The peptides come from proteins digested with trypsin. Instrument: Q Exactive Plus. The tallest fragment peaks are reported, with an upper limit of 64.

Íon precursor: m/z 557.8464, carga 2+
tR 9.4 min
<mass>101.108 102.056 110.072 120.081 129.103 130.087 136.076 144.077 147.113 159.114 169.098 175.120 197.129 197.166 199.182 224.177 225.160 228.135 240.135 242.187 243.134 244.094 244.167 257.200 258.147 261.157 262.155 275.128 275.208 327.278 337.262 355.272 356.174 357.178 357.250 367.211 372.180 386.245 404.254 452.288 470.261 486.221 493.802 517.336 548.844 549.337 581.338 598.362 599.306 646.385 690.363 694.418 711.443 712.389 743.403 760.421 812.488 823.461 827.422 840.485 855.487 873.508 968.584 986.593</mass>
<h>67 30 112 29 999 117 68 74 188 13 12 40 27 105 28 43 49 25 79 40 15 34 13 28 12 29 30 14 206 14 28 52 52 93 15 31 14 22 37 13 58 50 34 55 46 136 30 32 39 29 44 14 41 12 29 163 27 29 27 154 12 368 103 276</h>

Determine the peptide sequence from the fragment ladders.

The precursor at m/z 557.8464, charge 2+, has a neutral mass of 1113.678 Da.

y-ion series, C-terminus onward, starting at 19.018 (water plus a proton):
y1 147.113: +128.095 = K
y2 275.208: +128.095 = K
y3 404.254: +129.046 = E
y4 517.336: +113.082 = L/I
y5 646.385: +129.049 = E
y6 760.421: +114.036 = N
y7 873.508: +113.087 = L/I
y8 986.593: +113.085 = L/I
From the last y ion to the whole peptide (MH+): 128.09 = K

b ions read from the N-terminal end; the starting point is a proton (1.007):
b2 242.187: +241.180 = a gap consistent with K + L/I
b3 355.272: +113.085 = L/I
b5 598.362: +243.090 = a gap consistent with D + Q, or E + N, or G + W
b6 711.443: +113.081 = L/I
b7 840.485: +129.042 = E
b8 968.584: +128.099 = K
MH+ minus water minus the last b ion: 128.09 = K

We match the spectrum to KLINELEKK, calculated mass 1113.676 Da. Note that the steps do not separate L from I.

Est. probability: 0.99
Matched peaks:
101.108 → a1
102.056 → imm E
129.103 → y1-H2O
130.087 → y1-NH3
147.113 → y1
224.177 → b2-H2O
225.160 → b2-NH3
228.135 → int. IN
240.135 → int. EK-H2O
242.187 → b2
243.134 → int. EL
244.094 → int. NE
257.200 → y2-H2O
258.147 → int. EK
275.208 → y2
327.278 → a3
337.262 → b3-H2O
355.272 → b3
357.178 → int. INE
372.180 → int. ELE
386.245 → y3-H2O
404.254 → y3
452.288 → b4-NH3
470.261 → int. LINE
486.221 → int. NELE
493.802 → y8++
517.336 → y4
548.844 → precursor-H2O++
549.337 → precursor-NH3++
581.338 → b5-NH3
598.362 → b5
646.385 → y5
694.418 → b6-NH3
711.443 → b6
743.403 → y6-NH3
760.421 → y6
812.488 → a7
823.461 → b7-NH3
840.485 → b7
855.487 → y7-H2O
873.508 → y7
968.584 → b8
986.593 → y8